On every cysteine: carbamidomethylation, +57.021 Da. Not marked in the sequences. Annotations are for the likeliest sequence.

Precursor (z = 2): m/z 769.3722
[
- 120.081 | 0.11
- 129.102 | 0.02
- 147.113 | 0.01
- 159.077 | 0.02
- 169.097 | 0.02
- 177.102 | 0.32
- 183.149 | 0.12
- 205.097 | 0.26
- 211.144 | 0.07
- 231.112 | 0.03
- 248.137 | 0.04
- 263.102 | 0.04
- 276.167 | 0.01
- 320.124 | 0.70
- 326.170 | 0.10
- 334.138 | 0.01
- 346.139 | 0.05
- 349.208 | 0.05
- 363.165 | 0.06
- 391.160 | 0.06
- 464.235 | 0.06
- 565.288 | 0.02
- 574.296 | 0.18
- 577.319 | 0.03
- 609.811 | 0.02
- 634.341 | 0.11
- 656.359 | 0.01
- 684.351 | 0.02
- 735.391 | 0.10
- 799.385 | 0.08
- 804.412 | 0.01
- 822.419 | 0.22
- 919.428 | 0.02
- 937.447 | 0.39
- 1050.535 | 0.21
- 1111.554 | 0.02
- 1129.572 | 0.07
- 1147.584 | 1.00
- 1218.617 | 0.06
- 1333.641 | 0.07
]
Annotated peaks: 120.08: imm F | 129.10: y1-H2O | 147.11: y1 | 159.08: TG internal | 169.10: AP internal | 177.10: a2 | 183.15: PL-CO internal | 205.10: b2 | 211.14: PL internal | 263.10: FD internal | 320.12: b3 | 326.17: PLD internal | 334.14: FDA internal | 349.21: y3 | 363.17: a4 | 391.16: b4 | 464.24: y4 | 565.29: y11-H2O++ | 574.30: y11++ | 577.32: y5 | 609.81: y12++ | 634.34: y6 | 735.39: y7 | 804.41: y8-H2O | 822.42: y8 | 919.43: y9-H2O | 937.45: y9 | 1050.54: y10 | 1129.57: y11-H2O | 1147.58: y11 | 1218.62: y12 | 1333.64: y13
Leading candidate: GFDAPLDSTGLDTTK, 0.99
Mods: none
Chemical formula: C66H104N16O26
Monoisotopic mass: 1536.7308 Da
Precursor error: -0.6 ppm
Share of listed intensity explained: 95%
Cleavages seen: 12 of 14
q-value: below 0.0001
Protein: C3H1-type domain-containing protein (SMACR_07683, A0A8S9A226)
Taxon: Sordaria macrospora
Precursor neutral mass: 1536.730 Da
Residues the ladder does not order: G1-F2

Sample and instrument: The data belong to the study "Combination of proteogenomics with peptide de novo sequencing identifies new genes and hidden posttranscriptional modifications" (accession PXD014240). Sampled organism(s): Sordaria macrospora. The proteins were cleaved with trypsin.